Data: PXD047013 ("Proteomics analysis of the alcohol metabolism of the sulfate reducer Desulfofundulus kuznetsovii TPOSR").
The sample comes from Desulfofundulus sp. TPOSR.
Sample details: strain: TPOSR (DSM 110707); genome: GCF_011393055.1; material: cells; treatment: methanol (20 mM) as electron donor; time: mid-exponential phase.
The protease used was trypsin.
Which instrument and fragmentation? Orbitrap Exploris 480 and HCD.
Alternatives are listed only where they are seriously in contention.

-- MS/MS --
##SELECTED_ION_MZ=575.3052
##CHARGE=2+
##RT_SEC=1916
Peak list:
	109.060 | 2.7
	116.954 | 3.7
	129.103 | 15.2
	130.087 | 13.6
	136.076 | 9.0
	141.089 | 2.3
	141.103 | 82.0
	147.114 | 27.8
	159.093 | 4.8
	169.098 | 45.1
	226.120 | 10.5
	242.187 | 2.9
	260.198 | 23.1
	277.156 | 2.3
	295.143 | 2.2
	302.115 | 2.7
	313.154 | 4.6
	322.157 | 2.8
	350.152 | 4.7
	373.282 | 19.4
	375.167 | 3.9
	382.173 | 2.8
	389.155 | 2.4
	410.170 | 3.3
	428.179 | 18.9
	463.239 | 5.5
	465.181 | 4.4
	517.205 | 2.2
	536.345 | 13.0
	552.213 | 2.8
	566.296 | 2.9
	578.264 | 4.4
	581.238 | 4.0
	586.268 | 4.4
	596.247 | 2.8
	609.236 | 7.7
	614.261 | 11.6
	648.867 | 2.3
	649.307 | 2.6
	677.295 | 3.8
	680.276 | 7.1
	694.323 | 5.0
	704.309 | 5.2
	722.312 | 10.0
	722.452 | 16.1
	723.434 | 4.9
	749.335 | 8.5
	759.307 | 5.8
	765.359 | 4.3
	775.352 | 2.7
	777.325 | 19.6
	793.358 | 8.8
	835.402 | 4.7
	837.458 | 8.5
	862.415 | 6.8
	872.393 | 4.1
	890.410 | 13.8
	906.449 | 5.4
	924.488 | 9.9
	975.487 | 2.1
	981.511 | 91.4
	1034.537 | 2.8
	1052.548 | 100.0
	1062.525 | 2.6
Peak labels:
y9	1052.548
y8	981.511
a2	141.103
b2	169.098
y1	147.114
y2	260.198
b7	777.325
y3	373.282
b5	428.179
y1-18	129.103
b8	890.410
y1-17	130.087
y4	536.345
b6	614.261
b3	226.120
y7	924.488
immonium Y	136.076
y6	837.458
a7	749.335
a8	862.415
b7-18	759.307
internal-WYL	463.239
immonium W	159.093
internal-WY	350.152
b4	313.154
internal-DWYL	578.264
a6	586.268
internal-DWY	465.181
b8-18	872.393
b5-18	410.170
y2-18	242.187
precursor-18^2	566.296
b6-18	596.247
internal-WY-28	322.157
internal-SDWY	552.213
y9-18	1034.537
internal-DW	302.115
internal-YL	277.156
b4-18	295.143
Possible sequences:
1) PAGSDWYLLK | 99%
Monoisotopic mass: 1148.5866 Da
Mass error: +8.0 ppm
Share of listed intensity explained: 84%
Bonds covered: 9 of 9
Source protein: Aldehyde:ferredoxin oxidoreductase (SAMN02745219_01163, A0A1M6EA57)
Precursor neutral mass: 1148.596 Da
Order not fixed by the main ion series: none